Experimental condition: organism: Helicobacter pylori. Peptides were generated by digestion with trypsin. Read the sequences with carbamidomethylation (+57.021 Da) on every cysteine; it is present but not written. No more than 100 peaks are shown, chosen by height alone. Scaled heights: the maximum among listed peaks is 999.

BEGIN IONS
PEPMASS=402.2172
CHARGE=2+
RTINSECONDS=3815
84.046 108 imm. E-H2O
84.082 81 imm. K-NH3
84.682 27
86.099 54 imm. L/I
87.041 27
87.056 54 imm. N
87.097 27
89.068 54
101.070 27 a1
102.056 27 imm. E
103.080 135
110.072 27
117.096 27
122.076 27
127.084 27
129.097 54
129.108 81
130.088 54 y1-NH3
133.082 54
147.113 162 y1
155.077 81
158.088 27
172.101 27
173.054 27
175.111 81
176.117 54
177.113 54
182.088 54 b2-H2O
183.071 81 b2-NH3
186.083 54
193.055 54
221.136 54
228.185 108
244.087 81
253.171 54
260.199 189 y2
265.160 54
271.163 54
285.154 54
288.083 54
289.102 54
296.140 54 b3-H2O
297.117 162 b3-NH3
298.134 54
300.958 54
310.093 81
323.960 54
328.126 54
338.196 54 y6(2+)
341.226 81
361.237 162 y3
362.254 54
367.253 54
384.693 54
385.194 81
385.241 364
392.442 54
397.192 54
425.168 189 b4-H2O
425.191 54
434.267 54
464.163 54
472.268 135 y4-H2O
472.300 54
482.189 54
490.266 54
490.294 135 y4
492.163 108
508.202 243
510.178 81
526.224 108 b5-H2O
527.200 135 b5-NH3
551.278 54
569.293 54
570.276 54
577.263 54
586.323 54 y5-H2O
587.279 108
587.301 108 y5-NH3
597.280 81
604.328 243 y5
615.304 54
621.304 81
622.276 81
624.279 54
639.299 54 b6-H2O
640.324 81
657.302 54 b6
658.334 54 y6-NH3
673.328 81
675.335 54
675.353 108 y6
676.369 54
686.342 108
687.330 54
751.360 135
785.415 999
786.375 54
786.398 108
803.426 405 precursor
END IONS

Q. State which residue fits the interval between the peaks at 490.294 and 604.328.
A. A residue mass of 114.043, that of asparagine (N), matches the observed gap of 114.034.

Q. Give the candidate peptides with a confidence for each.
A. QANETLK (high, 99%)

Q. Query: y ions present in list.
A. y1, y2, y3, y4, y5 and y6.